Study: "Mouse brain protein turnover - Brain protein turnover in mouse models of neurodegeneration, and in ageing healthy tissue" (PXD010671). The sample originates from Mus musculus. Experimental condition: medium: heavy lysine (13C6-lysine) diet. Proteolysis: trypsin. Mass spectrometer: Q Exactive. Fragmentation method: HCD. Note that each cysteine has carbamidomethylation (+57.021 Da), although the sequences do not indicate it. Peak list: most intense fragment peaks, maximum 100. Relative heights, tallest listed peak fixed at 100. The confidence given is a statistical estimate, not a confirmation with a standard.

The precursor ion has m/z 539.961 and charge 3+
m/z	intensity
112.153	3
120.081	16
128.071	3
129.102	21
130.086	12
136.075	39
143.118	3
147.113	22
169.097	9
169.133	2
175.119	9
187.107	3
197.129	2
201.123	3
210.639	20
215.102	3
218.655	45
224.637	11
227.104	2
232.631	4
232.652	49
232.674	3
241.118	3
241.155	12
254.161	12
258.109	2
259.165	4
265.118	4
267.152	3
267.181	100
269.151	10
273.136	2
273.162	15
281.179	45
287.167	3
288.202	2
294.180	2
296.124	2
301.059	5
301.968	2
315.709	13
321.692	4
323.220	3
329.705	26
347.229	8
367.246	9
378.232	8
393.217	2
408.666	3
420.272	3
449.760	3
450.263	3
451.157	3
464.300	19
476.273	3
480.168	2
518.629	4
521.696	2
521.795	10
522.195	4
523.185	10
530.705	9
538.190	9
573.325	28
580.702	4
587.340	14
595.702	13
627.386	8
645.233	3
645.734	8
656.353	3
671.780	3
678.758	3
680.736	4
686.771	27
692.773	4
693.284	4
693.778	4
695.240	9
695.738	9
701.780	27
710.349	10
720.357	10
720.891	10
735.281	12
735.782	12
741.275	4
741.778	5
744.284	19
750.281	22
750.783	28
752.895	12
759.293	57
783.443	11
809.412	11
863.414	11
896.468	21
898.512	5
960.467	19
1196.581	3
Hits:
- LPRPPPPE(+14.02)M(+15.99)PESLK, strong, 90%
PTMs: methylation on E8 and oxidation on M9; Calculated mass: 1616.8596 Da; Backbone bonds with an ion: 11 of 13; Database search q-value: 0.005; Protein: Solute carrier family 25 member 3 (Slc25a3, Q8VEM8); Location: 337-350; Taxon: Mus musculus
Fragment assignments:
y1-H2O+	129.10
y1-NH3+	130.09
y1+	147.11
b3-H2O++	175.12
b4++	232.65
b5++	281.18
y5++	287.17
b6++	329.71
y3+	347.23
b3+	367.25
b7++	378.23
b8++	449.76
b4+	464.30
y4+	476.27
p-CH4SO+++	518.63
y5+	573.33
y6+	720.36
y13-CH4SO++	720.89
y13++	752.90
y7+	863.41
y8-CH4SO+	896.47
b8+	898.51
y8+	960.47